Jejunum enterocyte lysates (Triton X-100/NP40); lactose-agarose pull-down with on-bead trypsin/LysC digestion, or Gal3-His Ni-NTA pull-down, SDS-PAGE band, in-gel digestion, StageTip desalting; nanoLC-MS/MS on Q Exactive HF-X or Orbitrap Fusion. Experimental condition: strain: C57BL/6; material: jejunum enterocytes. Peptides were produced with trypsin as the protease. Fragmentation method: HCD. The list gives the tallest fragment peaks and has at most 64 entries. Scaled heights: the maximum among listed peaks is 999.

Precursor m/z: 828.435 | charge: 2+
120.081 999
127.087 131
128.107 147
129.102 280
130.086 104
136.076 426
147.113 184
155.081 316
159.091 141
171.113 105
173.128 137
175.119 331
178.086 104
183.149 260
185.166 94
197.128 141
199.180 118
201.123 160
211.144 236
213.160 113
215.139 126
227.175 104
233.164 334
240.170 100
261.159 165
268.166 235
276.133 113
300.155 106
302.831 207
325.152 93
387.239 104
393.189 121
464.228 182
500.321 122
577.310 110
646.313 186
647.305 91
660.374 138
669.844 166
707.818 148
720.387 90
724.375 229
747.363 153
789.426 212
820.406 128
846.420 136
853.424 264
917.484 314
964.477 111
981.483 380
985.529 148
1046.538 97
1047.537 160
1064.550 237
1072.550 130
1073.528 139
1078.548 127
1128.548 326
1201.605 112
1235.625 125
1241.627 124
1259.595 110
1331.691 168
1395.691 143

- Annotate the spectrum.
  175.119 → y(1)
393.189 → y(3)
464.228 → y(4)
577.310 → y(5)
724.375 → y(6)
853.424 → y(7)
981.483 → y(8)
1128.548 → y(9)
1241.627 → y(10)
669.844 → y(11)(2+)
1395.691 → y(12)
261.159 → b(2)
789.426 → y(7)-CH4SO
917.484 → y(8)-CH4SO
1064.550 → y(9)-CH4SO
233.164 → a(2)
268.166 → int(LGP)
120.081 → imm F

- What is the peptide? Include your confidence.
  FLGPLFQEFLAAM[+15.9949]R (prob. 0.99)

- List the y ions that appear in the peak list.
  y1, y3, y4, y5, y6, y7, y8, y9, y10, y11 and y12.

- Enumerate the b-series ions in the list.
  b2.

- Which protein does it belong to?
  Baculoviral IAP repeat-containing protein 1a (Naip1, Q9QWK5), residues 742 to 755 (not unique: other genes encoding it, 1).